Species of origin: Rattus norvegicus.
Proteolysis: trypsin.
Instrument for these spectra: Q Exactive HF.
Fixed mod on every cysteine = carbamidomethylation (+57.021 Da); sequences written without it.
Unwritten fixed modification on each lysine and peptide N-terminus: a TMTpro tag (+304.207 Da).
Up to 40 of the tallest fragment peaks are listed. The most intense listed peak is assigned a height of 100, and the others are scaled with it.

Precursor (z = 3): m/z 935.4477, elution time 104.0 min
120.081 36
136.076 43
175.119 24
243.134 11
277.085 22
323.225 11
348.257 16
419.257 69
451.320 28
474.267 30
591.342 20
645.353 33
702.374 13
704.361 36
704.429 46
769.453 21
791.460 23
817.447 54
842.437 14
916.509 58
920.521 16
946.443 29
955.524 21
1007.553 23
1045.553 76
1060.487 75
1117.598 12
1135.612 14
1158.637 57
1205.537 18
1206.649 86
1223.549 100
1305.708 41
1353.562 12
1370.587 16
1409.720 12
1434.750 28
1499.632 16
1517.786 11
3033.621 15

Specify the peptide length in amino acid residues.
The peptide has 21 residues.

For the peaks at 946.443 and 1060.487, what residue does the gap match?
The spacing of 114.044 matches asparagine (N), whose residue mass is 114.043.

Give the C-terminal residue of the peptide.
R = arginine.

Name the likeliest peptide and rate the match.
NPEGDENYM[+15.9949]EFLEVLTEGLER
Probability correct: 0.99

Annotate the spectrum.
120.081 [imm F], 136.076 [imm Y], 175.119 [y1], 243.134 [int. LE], 277.085 [int. M[+15.9949]E], 419.257 [b1], 474.267 [y4], 645.353 [b3], 702.374 [b4], 704.361 [y6], 817.447 [y7], 916.509 [y8], 946.443 [b6], 1045.553 [y9], 1060.487 [b7], 1158.637 [y10], 1205.537 [b8-H2O], 1223.549 [b8], 1305.708 [y11], 1353.562 [b9-NH3], 1370.587 [b9], 1434.750 [y12], 1499.632 [b10], 1517.786 [y13-CH4SO]

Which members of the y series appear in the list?
y1, y4, y6, y7, y8, y9, y10, y11 and y12.